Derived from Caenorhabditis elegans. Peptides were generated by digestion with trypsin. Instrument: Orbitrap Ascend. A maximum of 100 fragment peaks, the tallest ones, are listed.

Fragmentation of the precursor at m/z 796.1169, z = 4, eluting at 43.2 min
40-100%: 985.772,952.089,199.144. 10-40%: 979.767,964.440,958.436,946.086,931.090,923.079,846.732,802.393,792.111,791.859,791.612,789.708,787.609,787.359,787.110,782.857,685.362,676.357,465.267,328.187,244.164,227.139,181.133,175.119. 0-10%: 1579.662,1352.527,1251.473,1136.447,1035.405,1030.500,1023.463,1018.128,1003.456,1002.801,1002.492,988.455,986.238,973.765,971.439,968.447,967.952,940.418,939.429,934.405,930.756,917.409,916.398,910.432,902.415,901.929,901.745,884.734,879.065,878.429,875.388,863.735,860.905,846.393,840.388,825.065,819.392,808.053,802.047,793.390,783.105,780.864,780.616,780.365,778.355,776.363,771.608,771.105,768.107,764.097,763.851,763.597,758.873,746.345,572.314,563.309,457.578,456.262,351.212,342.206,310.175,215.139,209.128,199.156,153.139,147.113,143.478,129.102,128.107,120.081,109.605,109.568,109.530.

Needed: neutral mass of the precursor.
3180.438 Da; that is (m/z − 1.00728) times 4.

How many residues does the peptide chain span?
27 amino acid residues.

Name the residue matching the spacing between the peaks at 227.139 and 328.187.
The gap amounts to 101.048; the matching residue is threonine (T) at residue mass 101.048.

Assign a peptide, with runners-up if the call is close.
[Acetyl]-ALTSDDDRPYADTDSM[Oxidation]PEVDLDVDRRR
Confidence in the match: highly likely, 85%
Competing matches: other (less likely, 15%)

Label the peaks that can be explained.
175.12 y1
244.16 y3++
351.21 y5++
465.27 y7++
572.31 y9++
685.36 y11++
758.87 y12++
802.39 y13++
910.43 y15++
967.95 y16++
1003.46 y17++
808.05 y20+++
846.39 y21+++
884.73 y22+++
923.08 y23+++
952.09 y24+++
985.77 y25+++
1023.46 y26+++
227.14 b2
328.19 b3
916.40 b8
342.21 y5-H2O++
456.26 y7-H2O++
563.31 y9-H2O++
676.36 y11-H2O++
793.39 y13-H2O++
878.43 y15-CH4SO++
209.13 b2-H2O
310.18 b3-H2O
199.14 a2
791.61 p-H2O++++
791.86 p-NH3++++
215.14 LT internal
792.11 p-NH3++++ M+1
968.45 y16++ M+1